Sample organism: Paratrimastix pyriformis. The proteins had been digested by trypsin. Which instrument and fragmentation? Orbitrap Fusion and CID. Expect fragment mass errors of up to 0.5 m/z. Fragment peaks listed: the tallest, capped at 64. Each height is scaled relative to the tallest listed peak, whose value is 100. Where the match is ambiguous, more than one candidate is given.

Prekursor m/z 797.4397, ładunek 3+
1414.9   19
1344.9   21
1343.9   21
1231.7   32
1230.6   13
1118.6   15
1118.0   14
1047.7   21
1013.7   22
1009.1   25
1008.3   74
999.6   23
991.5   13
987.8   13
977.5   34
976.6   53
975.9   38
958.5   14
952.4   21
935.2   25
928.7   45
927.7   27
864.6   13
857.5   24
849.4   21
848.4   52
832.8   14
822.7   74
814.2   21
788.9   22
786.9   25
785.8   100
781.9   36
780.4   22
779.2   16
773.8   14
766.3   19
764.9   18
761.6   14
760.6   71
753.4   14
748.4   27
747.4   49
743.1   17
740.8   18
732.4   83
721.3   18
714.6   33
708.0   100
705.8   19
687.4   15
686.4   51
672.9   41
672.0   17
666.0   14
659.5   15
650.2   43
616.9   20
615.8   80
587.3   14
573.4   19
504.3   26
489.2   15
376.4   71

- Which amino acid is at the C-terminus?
  Lysine, i.e. K.

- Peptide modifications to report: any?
  Yes, this peptide carries a TMT 6/10/11-plex tag on the N-terminus and a TMT 6/10/11-plex tag on K17.

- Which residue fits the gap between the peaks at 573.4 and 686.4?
  gap=113.0; residue=leucine or isoleucine (L/I); residue mass=113.1

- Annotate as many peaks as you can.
  376.4  y1
504.3  y2
747.4  y4
848.4  y5
976.6  y6
1047.7  y7
732.4  y11++
573.4  b3
686.4  b4
927.7  b6
587.3  b8++
1230.6  b9
615.8  b9++
1414.9  b11
708.0  b11++
822.7  b13++
1008.3  b16++
958.5  y6-H2O
935.2  b15-H2O++
687.4  b4 13C
748.4  y4 13C
849.4  y5 13C
977.5  y6 13C

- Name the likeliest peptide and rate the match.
  [TMT6plex]-TELLIQMDGLAQTDQQK[TMT6plex]
Match probability: 99%

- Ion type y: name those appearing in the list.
  y1, y2, y4, y5, y6, y7 and y11.

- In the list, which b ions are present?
  b3, b4, b6, b8, b9, b11, b13 and b16.

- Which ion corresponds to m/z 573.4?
  Peak at m/z 573.4, assigned b3: the first 3 residues (TEL), charge 1+.